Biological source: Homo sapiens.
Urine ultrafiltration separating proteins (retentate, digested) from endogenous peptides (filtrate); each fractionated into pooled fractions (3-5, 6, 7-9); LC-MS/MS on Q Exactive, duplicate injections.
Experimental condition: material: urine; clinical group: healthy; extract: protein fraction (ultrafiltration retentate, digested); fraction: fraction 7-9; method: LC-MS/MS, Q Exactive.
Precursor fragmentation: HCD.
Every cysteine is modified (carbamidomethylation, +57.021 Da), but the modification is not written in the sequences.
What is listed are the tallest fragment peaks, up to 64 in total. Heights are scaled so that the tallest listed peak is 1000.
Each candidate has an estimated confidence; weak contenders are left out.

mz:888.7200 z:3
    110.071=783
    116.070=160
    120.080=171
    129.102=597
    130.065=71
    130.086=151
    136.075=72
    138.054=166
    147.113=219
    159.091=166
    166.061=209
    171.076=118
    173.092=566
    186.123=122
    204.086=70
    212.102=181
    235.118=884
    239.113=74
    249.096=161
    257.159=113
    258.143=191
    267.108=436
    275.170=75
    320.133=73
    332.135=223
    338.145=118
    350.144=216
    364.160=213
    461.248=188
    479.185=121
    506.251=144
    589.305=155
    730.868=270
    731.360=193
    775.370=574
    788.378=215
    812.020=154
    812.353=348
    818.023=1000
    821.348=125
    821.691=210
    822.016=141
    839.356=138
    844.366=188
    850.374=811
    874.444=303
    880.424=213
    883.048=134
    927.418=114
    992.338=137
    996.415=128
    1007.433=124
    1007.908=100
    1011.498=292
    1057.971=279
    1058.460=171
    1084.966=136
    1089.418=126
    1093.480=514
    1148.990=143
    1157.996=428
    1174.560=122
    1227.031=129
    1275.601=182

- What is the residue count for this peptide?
  A total of 22 residues.

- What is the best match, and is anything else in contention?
  DPHEATCYDDGKTYHVGEQWQK
How sure: 99%
Alternative assignments: -

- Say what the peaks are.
  110.071  H immonium
129.102  y1-H2O
130.086  y1-NH3
136.075  Y immonium
147.113  y1
159.091  W immonium
173.092  internal AT
186.123  internal GK
235.118  internal PH
239.113  internal HE-CO
249.096  internal HE-H2O
257.159  y2-H2O
258.143  y2-NH3
267.108  internal HE
275.170  y2
320.133  internal HEA-H2O
332.135  b3-H2O
338.145  internal HEA
350.144  b3
364.160  internal PHE
461.248  y3
479.185  b4
506.251  y8²⁺
589.305  y4
730.868  y12²⁺
775.370  y6
788.378  y13²⁺
818.023  y20³⁺
850.374  y21³⁺
874.444  y7
883.048  parent-NH3³⁺
927.418  y15²⁺
1007.433  y16²⁺
1011.498  y8
1057.971  y17²⁺
1084.966  y18-NH3²⁺
1093.480  y18²⁺
1148.990  y19-H2O²⁺
1157.996  y19²⁺
1174.560  y9
1275.601  y10